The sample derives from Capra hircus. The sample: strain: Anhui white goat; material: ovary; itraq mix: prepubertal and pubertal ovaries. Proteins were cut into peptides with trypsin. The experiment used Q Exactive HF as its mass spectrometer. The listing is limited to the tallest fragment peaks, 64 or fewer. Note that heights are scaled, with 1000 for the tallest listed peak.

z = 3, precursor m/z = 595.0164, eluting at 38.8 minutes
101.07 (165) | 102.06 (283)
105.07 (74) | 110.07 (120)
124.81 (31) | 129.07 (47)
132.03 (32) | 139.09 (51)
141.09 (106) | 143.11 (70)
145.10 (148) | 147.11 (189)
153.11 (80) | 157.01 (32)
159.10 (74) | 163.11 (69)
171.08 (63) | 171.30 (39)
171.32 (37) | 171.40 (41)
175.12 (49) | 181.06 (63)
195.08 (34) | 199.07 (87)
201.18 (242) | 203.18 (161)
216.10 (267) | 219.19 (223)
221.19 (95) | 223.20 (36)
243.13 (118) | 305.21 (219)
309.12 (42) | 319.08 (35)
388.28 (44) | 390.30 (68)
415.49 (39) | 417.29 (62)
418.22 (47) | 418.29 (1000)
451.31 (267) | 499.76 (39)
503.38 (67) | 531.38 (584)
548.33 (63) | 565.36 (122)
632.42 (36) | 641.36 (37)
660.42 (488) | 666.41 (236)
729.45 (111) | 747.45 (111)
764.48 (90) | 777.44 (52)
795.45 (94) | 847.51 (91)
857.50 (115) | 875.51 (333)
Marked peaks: 101.07 = immonium Q, 102.06 = immonium E, 216.10 = internal SQ, 243.13 = internal IE, 305.21 = intact tag, 390.30 = a_1, 418.29 = b_1, 451.31 = y_1, 503.38 = a_2, 531.38 = b_2, 548.33 = y_2-NH3, 565.36 = y_2, 632.42 = a_3, 660.42 = b_3, 666.41 = y_3, 729.45 = b_4-H2O, 747.45 = b_4, 777.44 = y_4-H2O, 795.45 = y_4, 847.51 = a_5, 857.50 = b_5-H2O, 875.51 = b_5
Hits:
- [+304.2054]-LIESQIETNK[+304.2054] (99%)
Mods: an iTRAQ 8-plex tag on the N-terminus and an iTRAQ 8-plex tag on K10; Precursor mass error: -4.2 ppm; Explained intensity: 64%; Cleavages seen: 9 of 9; Order not shown by the fragments: none